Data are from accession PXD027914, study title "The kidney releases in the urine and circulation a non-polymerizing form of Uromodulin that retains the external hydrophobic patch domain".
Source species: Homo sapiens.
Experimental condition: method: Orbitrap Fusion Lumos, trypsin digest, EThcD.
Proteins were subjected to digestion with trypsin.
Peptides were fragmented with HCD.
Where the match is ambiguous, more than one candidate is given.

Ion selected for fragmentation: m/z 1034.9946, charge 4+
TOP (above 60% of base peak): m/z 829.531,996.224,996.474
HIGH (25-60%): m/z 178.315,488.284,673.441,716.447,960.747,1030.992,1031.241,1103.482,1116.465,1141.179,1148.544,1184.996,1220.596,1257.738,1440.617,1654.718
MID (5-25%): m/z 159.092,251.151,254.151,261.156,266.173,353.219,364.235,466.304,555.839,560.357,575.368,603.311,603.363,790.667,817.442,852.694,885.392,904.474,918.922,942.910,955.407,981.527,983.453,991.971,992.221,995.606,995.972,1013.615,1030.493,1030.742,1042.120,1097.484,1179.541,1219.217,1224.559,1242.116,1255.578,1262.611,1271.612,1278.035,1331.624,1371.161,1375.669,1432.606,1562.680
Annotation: imm(W) 159.092; internal LH 251.151; b(3)+ 254.151; y(2)+ 261.156; b(4)+ 353.219; internal LHL 364.235; b(5)+ 466.304; y(4)+ 488.284; b(11)++ 555.839; internal PVLHL 560.357; a(6)+ 575.368; y(5)+ 603.311; b(6)+ 603.363; internal PVLHLI 673.441; b(7)+ 716.447; y(7)+ 817.442; b(8)+ 829.531; y(15)++ 885.392; y(8)+ 904.474; y(16)++ 942.910; y(24)+++ 960.747; b(10)-H2O+ 995.606; y(34)++++ 995.972; y(34)++++ isotope 996.224; y(34)++++ 2nd isotope 996.474; b(10)+ 1013.615; parent-H2O++++ 1030.493; parent-NH3++++ 1030.742; parent-NH3++++ isotope 1030.992; parent-NH3++++ 2nd isotope 1031.241; y(26)+++ 1042.120; y(28)+++ 1103.482; y(19)++ 1116.465; y(10)+ 1148.544; y(20)++ 1184.996; y(31)+++ 1224.559; b(12)+ 1257.738; y(21)++ 1278.035; y(12)+ 1375.669; y(24)++ 1440.617; y(26)++ 1562.680; y(28)++ 1654.718
Putative peptide: GVPVLHLIPSPFPEVWHTMDDNEENLDESTIDNLNK + a sodium ion in place of a proton (+21.982 Da) (site open) (prob. 90%)
Protein match: Glutaminyl-peptide cyclotransferase (QPCT, Q16769)
Protein's organism: Homo sapiens
Observed mass: 4135.949 Da